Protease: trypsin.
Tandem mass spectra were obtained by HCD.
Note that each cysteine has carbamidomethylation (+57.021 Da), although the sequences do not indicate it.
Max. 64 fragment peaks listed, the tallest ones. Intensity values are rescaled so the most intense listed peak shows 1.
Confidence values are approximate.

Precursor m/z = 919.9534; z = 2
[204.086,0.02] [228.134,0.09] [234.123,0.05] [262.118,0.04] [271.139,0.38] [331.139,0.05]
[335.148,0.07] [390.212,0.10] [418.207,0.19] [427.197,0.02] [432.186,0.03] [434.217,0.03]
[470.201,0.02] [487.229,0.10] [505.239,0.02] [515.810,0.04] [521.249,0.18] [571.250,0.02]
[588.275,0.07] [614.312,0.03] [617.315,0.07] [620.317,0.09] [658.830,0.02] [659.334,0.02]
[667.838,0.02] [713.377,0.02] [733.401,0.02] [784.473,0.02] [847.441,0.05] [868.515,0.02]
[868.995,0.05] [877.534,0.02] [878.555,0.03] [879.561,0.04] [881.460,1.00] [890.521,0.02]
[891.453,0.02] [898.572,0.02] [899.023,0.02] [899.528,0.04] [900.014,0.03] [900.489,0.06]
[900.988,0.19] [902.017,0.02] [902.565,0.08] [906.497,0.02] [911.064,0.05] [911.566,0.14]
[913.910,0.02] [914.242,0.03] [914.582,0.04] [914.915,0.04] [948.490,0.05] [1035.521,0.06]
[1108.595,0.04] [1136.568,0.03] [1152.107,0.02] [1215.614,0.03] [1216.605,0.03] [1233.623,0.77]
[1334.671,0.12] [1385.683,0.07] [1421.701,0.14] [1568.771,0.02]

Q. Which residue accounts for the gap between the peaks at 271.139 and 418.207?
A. The step is 147.068; phenylalanine (F) has residue mass 147.068 and matches it.

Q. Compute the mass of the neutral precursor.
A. M = (m/z − 1.00728) × 2 = 1837.892 Da.

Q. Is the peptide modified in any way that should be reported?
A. Yes. Reportable: carbamylation on the N-terminus.

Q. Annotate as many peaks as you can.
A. 335.148 = y2+ +CR, 434.217 = y3+ +V, 521.249 = y4+ +S, 620.317 = y5+ +V, 733.401 = y6+ +I, 847.441 = y7+ +N, 948.490 = y8+ +T, 1035.521 = y9+ +S, 1136.568 = y10+ +T, 1233.623 = y11+ +P, 617.315 = y11++, 1334.671 = y12+ +T, 667.838 = y12++, 1421.701 = y13+ +S, 1568.771 = y14+ +F, 271.139 = b2+ +(carb)-LN, 418.207 = b3+ +F, 505.239 = b4+ +S, 1215.614 = y11-H2O+, 1216.605 = y11-NH3+, 658.830 = y12-H2O++, 487.229 = b4-H2O+, 588.275 = b5-H2O+, 390.212 = a3+, 228.134 = internal NI, 234.123 = internal NF-CO, 262.118 = internal NF, 614.312 = internal PTSTNI, 659.334 = y12-H2O++ isotope

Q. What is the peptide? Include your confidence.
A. (carb)-LNFSTPTSTNIVSVCR
P(correct): 99%
Next best: -

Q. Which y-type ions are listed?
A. y2, y3, y4, y5, y6, y7, y8, y9, y10, y11, y12, y13 and y14.

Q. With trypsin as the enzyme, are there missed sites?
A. Missed sites: 0.

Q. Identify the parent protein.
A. Phosphoribosylformylglycinamidine synthase (PFAS, O15067), residues 94 to 109.

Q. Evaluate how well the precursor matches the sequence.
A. From the calculated m/z, 919.9569, an error of -3.8 ppm follows.